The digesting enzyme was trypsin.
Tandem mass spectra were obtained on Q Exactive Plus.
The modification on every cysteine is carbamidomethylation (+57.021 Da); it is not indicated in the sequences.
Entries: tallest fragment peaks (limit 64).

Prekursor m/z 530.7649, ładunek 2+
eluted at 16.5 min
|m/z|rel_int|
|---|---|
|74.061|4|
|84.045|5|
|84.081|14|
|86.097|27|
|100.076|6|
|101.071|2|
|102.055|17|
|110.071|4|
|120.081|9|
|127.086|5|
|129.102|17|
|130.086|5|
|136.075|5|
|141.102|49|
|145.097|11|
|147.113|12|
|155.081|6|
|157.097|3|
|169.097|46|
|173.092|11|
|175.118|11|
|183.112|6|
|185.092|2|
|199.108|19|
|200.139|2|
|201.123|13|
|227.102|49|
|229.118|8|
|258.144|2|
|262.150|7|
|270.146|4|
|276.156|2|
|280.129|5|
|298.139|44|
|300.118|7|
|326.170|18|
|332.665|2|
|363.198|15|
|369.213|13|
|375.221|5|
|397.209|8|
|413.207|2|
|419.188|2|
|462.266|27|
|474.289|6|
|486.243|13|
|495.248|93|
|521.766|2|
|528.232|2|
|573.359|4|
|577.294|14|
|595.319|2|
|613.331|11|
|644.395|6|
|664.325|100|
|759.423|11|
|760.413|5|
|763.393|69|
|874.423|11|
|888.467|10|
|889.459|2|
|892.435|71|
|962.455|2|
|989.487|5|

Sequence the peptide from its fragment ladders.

For precursor m/z 530.7649 and charge 2+: neutral mass 1059.515 Da.

y series, C-terminal residue first, counted from water plus a proton (19.018):
y1 175.118: +156.100 = R
y2 262.150: +87.032 = S
y3 363.198: +101.048 = T
y4 462.266: +99.068 = V
y5 577.294: +115.028 = D
y6 664.325: +87.031 = S
y7 763.393: +99.068 = V
y8 892.435: +129.042 = E
y9 989.487: +97.052 = P
The last y ion falls 71.04 short of MH+, which corresponds to A

b series, read from the N-terminus, beginning at a proton (1.007):
b2 169.097: +168.090 = a mass that would fit A + P
b3 298.139: +129.042 = E
b4 397.209: +99.070 = V

The peptide comes out as APEVSDVTSR, calculated mass 1059.520 Da.

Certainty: confident, 99%
What each peak is: 664.33 = y6; 495.25 = y9 2+; 892.44 = y8; 763.39 = y7; 141.10 = a2; 227.10 = int. PE; 169.10 = b2; 298.14 = b3; 462.27 = y4; 199.11 = int. PE-CO; 326.17 = int. PEV; 102.06 = immonium E; 363.20 = y3; 577.29 = y5; 201.12 = int. VT; 486.24 = y9-H2O 2+; 369.21 = a4; 874.42 = y8-H2O; 175.12 = y1; 397.21 = b4; 229.12 = int. EV; 262.15 = y2; 183.11 = int. VT-H2O; 989.49 = y9; 84.05 = immonium E-H2O; 280.13 = b3-H2O; 74.06 = immonium T; 270.15 = a3; 521.77 = parent-H2O 2+; 332.67 = y6 2+; 528.23 = int. PEVSD